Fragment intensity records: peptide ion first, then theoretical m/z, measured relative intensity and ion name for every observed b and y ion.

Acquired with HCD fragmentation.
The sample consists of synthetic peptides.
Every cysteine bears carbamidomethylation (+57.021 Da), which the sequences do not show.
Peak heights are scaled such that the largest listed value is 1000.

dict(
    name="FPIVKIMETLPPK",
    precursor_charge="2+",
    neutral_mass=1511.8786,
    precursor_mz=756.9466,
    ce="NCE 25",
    mz_array=np.array([147.11, 245.13, 341.22, 358.21, 457.28, 585.38, 634.89, 683.41, 698.46, 815.43, 829.50, 928.52, 1056.61, 1155.68, 1172.67, 1268.76]),
    intensity_array=np.array([171, 174, 1000, 211, 312, 73, 72, 399, 85, 166, 70, 374, 288, 354, 512, 145]),
    label=["y1", "b2", "y3", "b3", "b4", "b5", "y11^2+", "y12^2+", "b6", "y7", "b7", "y8", "y9", "y10", "b10", "y11"]
)

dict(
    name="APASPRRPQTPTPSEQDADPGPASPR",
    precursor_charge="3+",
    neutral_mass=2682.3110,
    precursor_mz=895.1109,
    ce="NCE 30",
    mz_array=np.array([169.10, 175.12, 240.13, 272.17, 327.17, 359.20, 368.71, 481.27, 527.29, 531.79, 580.32, 584.32, 630.84, 681.37, 712.33, 736.42, 787.41, 796.39, 811.38, 851.44, 867.43, 908.95, 944.47, 974.46, 982.46, 1001.98, 1079.02, 1110.52, 1206.58, 1326.59, 1423.64]),
    intensity_array=np.array([5, 3, 1, 9, 8, 2, 6, 2, 3, 10, 2, 3, 11, 844, 7, 8, 31, 2, 2, 5, 43, 141, 8, 2, 6, 1000, 8, 7, 6, 2, 8]),
    label=["b2", "y1", "b3", "y2", "b4", "y3", "b7^2+", "b9^2+", "y5", "b10^2+", "b6", "y6", "b12^2+", "y7", "y14^2+", "b7", "b15^2+", "y8", "y16^2+", "b16^2+", "y9", "b17^2+", "b18^2+", "y19^2+", "y10", "b19^2+", "b21^2+", "y11", "b24^2+", "y13", "y14"]
)

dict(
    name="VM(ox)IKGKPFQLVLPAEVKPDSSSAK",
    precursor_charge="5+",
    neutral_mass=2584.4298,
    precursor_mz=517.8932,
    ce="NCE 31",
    mz_array=np.array([147.11, 218.15, 247.11, 305.18, 346.17, 349.20, 360.20, 386.89, 392.21, 405.88, 410.21, 443.57, 459.27, 459.75, 479.25, 488.29, 523.30, 524.27, 545.31, 559.79, 579.84, 594.27, 608.31, 629.37, 638.35, 664.86, 673.41, 685.92, 691.33, 770.46, 819.42, 917.53, 918.49, 1047.53, 1118.57, 1158.67]),
    intensity_array=np.array([89, 33, 193, 24, 49, 28, 58, 20, 17, 763, 60, 20, 12, 52, 91, 14, 111, 121, 14, 376, 416, 24, 1000, 390, 22, 51, 30, 130, 430, 28, 95, 13, 62, 31, 19, 15]),
    label=["y1", "y2", "b2", "y3", "y7^2+", "b9^3+", "b3", "b10^3+", "y4", "y12^3+", "y8^2+", "y13^3+", "b8^2+", "y9^2+", "y5", "b4", "b9^2+", "y10^2+", "b5", "y11^2+", "b10^2+", "y6", "y12^2+", "b11^2+", "y18^3+", "y13^2+", "b6", "b12^2+", "y7", "b7", "y8", "b8", "y9", "y10", "y11", "b10"]
)

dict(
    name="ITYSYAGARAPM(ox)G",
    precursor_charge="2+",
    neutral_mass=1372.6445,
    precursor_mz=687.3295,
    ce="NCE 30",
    mz_array=np.array([215.14, 223.07, 320.13, 373.68, 378.20, 391.16, 455.22, 465.23, 492.25, 498.73, 547.27, 580.26, 618.30, 628.30, 630.79, 675.32, 699.33, 746.36, 756.36, 827.39, 909.42, 983.49, 996.46, 1054.53, 1159.52, 1260.57]),
    intensity_array=np.array([448, 38, 328, 9, 47, 87, 54, 105, 7, 19, 149, 46, 147, 19, 13, 966, 13, 1000, 5, 9, 471, 79, 532, 87, 306, 80]),
    label=["b2", "y2", "y3", "y8^2+", "b3", "y4", "y9^2+", "b4", "b9^2+", "y10^2+", "y5", "y11^2+", "y6", "b5", "y12^2+", "y7", "b6", "y8", "b7", "b8", "y9", "b9", "y10", "b10", "y11", "y12"]
)

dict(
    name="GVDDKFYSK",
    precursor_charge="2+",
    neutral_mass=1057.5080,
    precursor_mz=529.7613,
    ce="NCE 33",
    mz_array=np.array([147.11, 157.10, 234.14, 272.12, 336.69, 387.15, 394.20, 397.21, 451.72, 501.25, 515.25, 544.28, 662.31, 672.37, 787.40, 825.38, 902.43, 912.41]),
    intensity_array=np.array([263, 339, 372, 103, 37, 52, 158, 301, 292, 109, 35, 361, 131, 276, 252, 80, 1000, 40]),
    label=["y1", "b2", "y2", "b3", "y5^2+", "b4", "y6^2+", "y3", "y7^2+", "y8^2+", "b5", "y4", "b6", "y5", "y6", "b7", "y7", "b8"]
)

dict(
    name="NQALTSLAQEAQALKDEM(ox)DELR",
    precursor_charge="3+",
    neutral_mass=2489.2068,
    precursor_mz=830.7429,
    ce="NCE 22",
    mz_array=np.array([175.12, 243.11, 314.15, 417.25, 427.23, 526.24, 528.28, 615.31, 618.30, 682.33, 717.85, 728.39, 782.37, 808.35, 846.40, 881.92, 923.38, 938.46, 981.98, 1032.50, 1089.04, 1124.56]),
    intensity_array=np.array([7, 458, 349, 8, 195, 35, 65, 11, 20, 24, 24, 25, 37, 10, 131, 346, 10, 171, 423, 950, 627, 1000]),
    label=["y1", "b2", "b3", "y3", "b4", "y8^2+", "b5", "b6", "y10^2+", "y11^2+", "y12^2+", "b7", "y13^2+", "y6", "y14^2+", "y15^2+", "y7", "y16^2+", "y17^2+", "y18^2+", "y19^2+", "y20^2+"]
)

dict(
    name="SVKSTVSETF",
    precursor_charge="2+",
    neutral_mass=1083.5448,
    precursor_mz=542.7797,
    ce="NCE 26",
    mz_array=np.array([166.09, 187.11, 267.13, 301.68, 315.20, 345.20, 396.18, 402.23, 409.72, 460.24, 483.21, 499.26, 503.28, 582.28, 602.35, 683.32, 689.38, 770.36, 818.43, 898.45, 919.47]),
    intensity_array=np.array([862, 179, 1000, 6, 33, 23, 34, 32, 89, 267, 78, 6, 99, 23, 375, 17, 146, 21, 719, 296, 468]),
    label=["y1", "b2", "y2", "b6^2+", "b3", "b7^2+", "y3", "b4", "b8^2+", "b9^2+", "y4", "y9^2+", "b5", "y5", "b6", "y6", "b7", "y7", "b8", "y8", "b9"]
)

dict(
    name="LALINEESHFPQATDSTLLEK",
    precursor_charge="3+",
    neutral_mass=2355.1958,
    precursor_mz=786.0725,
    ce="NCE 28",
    mz_array=np.array([147.11, 185.13, 276.16, 298.21, 389.24, 411.30, 502.32, 504.26, 525.34, 601.82, 654.38, 675.35, 690.40, 725.87, 743.88, 787.40, 805.43, 851.92, 906.48, 916.44, 973.46, 977.51, 1007.52, 1030.00, 1086.54, 1105.57, 1122.06, 1154.58, 1202.63, 1349.69]),
    intensity_array=np.array([62, 606, 78, 650, 60, 79, 30, 36, 20, 216, 21, 47, 70, 20, 37, 89, 60, 171, 159, 211, 1000, 129, 32, 552, 342, 34, 135, 57, 352, 60]),
    label=["y1", "b2", "y2", "b3", "y3", "b4", "y4", "b9^2+", "b5", "y11^2+", "b6", "y12^2+", "y6", "b13^2+", "y13^2+", "y14^2+", "y7", "y15^2+", "y8", "y16^2+", "y17^2+", "y9", "b9", "y18^2+", "y19^2+", "y10", "y20^2+", "b10", "y11", "y12"]
)

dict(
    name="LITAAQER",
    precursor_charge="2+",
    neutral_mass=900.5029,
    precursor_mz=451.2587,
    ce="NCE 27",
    mz_array=np.array([175.12, 227.18, 252.13, 287.65, 304.16, 328.22, 338.17, 394.72, 399.26, 432.22, 470.30, 503.26, 574.29, 675.34, 727.40, 788.43]),
    intensity_array=np.array([23, 200, 3, 4, 11, 32, 38, 8, 3, 34, 2, 142, 144, 1000, 1, 41]),
    label=["y1", "b2", "y4^2+", "y5^2+", "y2", "b3", "y6^2+", "y7^2+", "b4", "y3", "b5", "y4", "y5", "y6", "b7", "y7"]
)